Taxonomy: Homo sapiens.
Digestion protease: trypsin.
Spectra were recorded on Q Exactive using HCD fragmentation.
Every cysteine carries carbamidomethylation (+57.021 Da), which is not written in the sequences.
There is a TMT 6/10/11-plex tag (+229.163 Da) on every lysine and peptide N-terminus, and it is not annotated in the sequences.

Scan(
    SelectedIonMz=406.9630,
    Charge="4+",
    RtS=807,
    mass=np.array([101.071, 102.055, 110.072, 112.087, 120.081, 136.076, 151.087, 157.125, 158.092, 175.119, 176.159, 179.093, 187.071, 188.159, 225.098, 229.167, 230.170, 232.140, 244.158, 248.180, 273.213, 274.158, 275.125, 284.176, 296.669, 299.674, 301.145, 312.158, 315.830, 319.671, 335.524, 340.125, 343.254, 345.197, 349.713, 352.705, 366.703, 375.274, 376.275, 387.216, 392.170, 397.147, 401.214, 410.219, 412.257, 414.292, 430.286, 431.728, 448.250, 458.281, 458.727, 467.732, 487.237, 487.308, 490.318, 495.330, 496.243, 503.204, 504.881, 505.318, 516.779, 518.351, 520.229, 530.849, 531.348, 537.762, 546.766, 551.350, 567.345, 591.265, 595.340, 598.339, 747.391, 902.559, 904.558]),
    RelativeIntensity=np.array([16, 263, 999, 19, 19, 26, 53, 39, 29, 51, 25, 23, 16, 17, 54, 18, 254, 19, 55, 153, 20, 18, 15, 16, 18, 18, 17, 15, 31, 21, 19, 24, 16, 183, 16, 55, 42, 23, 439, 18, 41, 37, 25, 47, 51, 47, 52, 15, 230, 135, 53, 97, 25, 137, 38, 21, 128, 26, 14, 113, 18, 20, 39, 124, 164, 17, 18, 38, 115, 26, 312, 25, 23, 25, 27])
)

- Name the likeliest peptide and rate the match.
  DLHHSN[Deamidated]GEEK
Conf.: 98%

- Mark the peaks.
  imm. H: 110.072
y1: 376.275
b3: 595.340
imm. E: 102.055
intact tag: 230.170
b1: 345.197
y2-H2O: 487.308
b2: 458.281
b7^2: 496.243
a3: 567.345
y2: 505.318
b6^2: 467.732
y2-H2O^2: 244.158
HS internal: 225.098
b6-H2O^2: 458.727
a2: 430.286
b5^2: 410.219
b4^2: 366.703
HSN[Deamidated]G internal: 397.147
b5-H2O^2: 401.214
b7-H2O^2: 487.237
HSN[Deamidated] internal: 340.125
GE internal: 187.071
b6^3: 312.158
HH internal: 275.125

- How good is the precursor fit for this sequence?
  Calc. m/z 406.9637, error -1.8 ppm.

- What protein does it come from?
  Polypeptide N-acetylgalactosaminyltransferase 2 (GALNT2, Q10471), residues 55 to 64.